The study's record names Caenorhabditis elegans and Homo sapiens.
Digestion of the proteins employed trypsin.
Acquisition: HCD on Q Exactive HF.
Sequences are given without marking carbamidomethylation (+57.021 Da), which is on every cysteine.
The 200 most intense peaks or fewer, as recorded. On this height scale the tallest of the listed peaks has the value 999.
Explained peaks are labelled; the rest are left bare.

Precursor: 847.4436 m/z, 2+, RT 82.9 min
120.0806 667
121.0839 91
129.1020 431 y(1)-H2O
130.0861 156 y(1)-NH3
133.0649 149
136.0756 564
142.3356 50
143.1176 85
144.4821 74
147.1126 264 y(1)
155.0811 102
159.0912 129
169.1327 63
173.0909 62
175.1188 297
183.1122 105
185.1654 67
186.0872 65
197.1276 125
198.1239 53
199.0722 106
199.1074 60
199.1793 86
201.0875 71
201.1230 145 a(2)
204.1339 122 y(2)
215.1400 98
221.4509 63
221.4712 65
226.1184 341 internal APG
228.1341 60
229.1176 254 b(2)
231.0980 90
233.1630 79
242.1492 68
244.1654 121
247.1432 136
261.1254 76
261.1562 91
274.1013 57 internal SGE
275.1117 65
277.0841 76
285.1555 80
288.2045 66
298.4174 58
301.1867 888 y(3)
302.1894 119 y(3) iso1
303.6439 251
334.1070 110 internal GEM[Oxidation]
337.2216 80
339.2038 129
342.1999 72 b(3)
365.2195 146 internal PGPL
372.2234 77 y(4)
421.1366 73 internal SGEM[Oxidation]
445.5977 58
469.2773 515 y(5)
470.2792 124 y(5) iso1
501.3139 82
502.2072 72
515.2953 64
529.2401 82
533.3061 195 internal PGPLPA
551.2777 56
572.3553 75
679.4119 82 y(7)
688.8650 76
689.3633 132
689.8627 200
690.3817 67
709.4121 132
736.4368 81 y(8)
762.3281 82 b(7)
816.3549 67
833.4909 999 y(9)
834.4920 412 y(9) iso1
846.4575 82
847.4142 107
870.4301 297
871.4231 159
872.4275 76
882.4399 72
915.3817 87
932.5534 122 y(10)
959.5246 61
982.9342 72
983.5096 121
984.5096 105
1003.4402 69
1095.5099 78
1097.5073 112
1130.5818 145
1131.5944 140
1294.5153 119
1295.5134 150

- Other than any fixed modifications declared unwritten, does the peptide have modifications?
  Yes, this peptide carries oxidation on M7.

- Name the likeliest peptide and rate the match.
  LDLSGEM[Oxidation]VPGPLPAPGK
Chance of being right: 99%

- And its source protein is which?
  Centrosomal protein of 72 kDa (CEP72, Q9P209, Homo sapiens), residues 315 to 331.

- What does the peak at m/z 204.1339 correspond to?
  m/z 204.1339: y(2), the last 2 residues (GK), charge 1+.

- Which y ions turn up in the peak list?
  y1, y2, y3, y4, y5, y7, y8, y9 and y10.

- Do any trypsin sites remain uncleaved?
  No, none.